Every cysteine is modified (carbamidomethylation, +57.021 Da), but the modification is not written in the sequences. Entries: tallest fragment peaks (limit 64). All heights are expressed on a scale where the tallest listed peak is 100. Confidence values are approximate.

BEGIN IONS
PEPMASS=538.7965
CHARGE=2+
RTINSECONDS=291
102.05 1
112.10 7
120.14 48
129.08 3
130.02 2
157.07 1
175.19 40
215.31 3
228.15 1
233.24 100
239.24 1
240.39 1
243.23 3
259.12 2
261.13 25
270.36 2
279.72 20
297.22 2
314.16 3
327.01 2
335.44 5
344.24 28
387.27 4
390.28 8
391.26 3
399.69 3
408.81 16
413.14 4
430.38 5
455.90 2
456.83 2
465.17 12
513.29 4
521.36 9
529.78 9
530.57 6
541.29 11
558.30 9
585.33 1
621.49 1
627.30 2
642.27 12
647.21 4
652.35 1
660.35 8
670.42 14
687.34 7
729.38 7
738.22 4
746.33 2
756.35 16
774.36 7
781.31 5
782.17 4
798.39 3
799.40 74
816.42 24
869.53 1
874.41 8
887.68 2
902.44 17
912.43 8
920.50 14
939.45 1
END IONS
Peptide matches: {"FIEEQVRR": 0.99}
Mods: none
Formula: C47H77N15O14
Monoisotopic mass: 1075.5774 Da
Mass error: +0.9 ppm
Explained intensity: 71%
Cleavages seen: 7 of 7
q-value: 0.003
Order not shown by the fragments: none
What each peak is:
m/z 175.19: y1
m/z 430.38: y3
m/z 558.30: y4
m/z 279.72: y4++
m/z 687.34: y5
m/z 344.24: y5++
m/z 816.42: y6
m/z 408.81: y6++
m/z 465.17: y7++
m/z 261.13: b2
m/z 390.28: b3
m/z 647.21: b5
m/z 746.33: b6
m/z 902.44: b7
m/z 157.07: y1-H2O
m/z 314.16: y2-NH3
m/z 413.14: y3-NH3
m/z 541.29: y4-NH3
m/z 670.42: y5-NH3
m/z 798.39: y6-H2O
m/z 799.40: y6-NH3
m/z 912.43: y7-NH3
m/z 243.23: b2-H2O
m/z 729.38: b6-NH3
m/z 233.24: a2
m/z 874.41: a7
m/z 529.78: parent-H2O++
m/z 391.26: b3 13C

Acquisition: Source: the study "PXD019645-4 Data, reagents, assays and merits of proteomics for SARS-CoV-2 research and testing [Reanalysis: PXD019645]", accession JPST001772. The protein sample was treated with trypsin for digestion. Source instrument: Orbitrap Fusion Lumos. Fragment tolerance: 0.5 m/z.